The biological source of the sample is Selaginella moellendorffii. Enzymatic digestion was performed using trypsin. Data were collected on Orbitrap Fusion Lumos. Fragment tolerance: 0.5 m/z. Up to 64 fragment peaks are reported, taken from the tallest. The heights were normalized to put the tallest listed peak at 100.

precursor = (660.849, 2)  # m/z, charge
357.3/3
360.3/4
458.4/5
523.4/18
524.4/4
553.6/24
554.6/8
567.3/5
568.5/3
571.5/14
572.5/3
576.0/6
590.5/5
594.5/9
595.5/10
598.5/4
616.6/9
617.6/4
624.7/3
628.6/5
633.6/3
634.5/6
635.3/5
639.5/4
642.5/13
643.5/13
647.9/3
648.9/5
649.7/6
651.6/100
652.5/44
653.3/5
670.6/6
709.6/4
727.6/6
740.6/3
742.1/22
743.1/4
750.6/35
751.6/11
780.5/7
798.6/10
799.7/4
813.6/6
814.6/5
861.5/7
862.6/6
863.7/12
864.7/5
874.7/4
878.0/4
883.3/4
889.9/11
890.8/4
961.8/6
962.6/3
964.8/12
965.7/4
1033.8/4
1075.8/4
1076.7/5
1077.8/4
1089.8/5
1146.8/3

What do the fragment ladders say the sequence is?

The precursor sits at m/z 660.849 with charge 2+, so the neutral mass is 1319.683 Da.

y fragments, read from the C-terminus, starting with one water and one proton (19.018):
y? 523.4: +504.4 = an unresolved gap
y? 594.5: +71.1 = A
y? 651.6: +57.1 = G
y? 750.6: +99.0 = V
y? 863.7: +113.1 = L/I
y? 964.8: +101.1 = T
Mass difference, last y ion to MH+: 355.9 = an unresolved gap

b series from the N-terminal end, starting value H+ (1.007):
b? 357.3: +356.3 = an unresolved gap
b? 458.4: +101.1 = T
b? 571.5: +113.1 = L/I
b? 670.6: +99.1 = V
b? 727.6: +57.0 = G
b? 798.6: +71.0 = A
b? 961.8: +163.2 = Y
b? 1089.8: +128.0 = K/Q
b? 1146.8: +57.0 = G
The gap from the last b ion to the whole peptide (MH+, less water) is 155.9, which corresponds to R

These singly charged ions give only part of the sequence: [gap 356.3]TLVGAY(K/Q)GR. I and L are not distinguished.

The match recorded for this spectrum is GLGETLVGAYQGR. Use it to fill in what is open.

The gap of 356.3 is GLGE, calculated 356.170.
The whole peptide comes to 1319.683 Da, against 1319.683 measured.

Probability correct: 99%
Marked peaks:
m/z 523.4: y(4)
m/z 594.5: y(5)
m/z 651.6: y(6)
m/z 750.6: y(7)
m/z 863.7: y(8)
m/z 964.8: y(9)
m/z 576.0: y(11)(2+)
m/z 357.3: b(4)
m/z 458.4: b(5)
m/z 571.5: b(6)
m/z 670.6: b(7)
m/z 727.6: b(8)
m/z 798.6: b(9)
m/z 961.8: b(10)
m/z 1089.8: b(11)
m/z 1146.8: b(12)
m/z 634.5: y(6)-NH3
m/z 1075.8: y(10)-H2O
m/z 1076.7: y(10)-NH3
m/z 553.6: b(6)-H2O
m/z 709.6: b(8)-H2O
m/z 780.5: b(9)-H2O
m/z 642.5: a(7)
m/z 524.4: y(4) M+1
m/z 554.6: b(6)-H2O M+1
m/z 572.5: b(6) M+1
m/z 652.5: y(6) M+1
m/z 751.6: y(7) M+1
m/z 799.7: b(9) M+1
m/z 864.7: y(8) M+1
m/z 962.6: b(10) M+1
m/z 965.7: y(9) M+1
m/z 1077.8: y(10)-NH3 M+1